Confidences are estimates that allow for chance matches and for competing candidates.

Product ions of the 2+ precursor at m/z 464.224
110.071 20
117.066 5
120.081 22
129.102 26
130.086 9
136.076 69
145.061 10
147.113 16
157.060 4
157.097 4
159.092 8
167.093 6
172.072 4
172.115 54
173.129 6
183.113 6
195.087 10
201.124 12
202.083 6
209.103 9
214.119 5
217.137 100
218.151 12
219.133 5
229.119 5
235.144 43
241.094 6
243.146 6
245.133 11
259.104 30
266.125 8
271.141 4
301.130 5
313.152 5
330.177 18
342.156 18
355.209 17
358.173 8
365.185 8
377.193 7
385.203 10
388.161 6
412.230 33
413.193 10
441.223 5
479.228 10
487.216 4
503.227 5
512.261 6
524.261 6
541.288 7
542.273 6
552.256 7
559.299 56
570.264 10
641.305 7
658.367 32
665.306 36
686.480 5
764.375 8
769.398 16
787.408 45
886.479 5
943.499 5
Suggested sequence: YVWNSMK, 0.99
PTMs: none
Bond coverage: 5 of 6
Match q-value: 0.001
Peak annotations:
* 129.102 = y1-H2O
* 130.086 = y1-NH3
* 136.076 = immonium Y
* 147.113 = y1
* 159.092 = immonium W
* 235.144 = a2
* 365.185 = y3
* 388.161 = internal-WNS
* 479.228 = y4
* 665.306 = y5
* 764.375 = y6
Probably mixed in: MLSGGGVEVFGHAK, 3+, precursor 463.57. Ions: y2 218.151, b2 245.133, y3 355.209, y4 412.230, b6 503.227, y5 559.299, y6 658.367, y7 787.408, y8 886.479, y9 943.499

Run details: Peptides were produced with trypsin as the protease. Instrument: Orbitrap Exploris 480, HCD.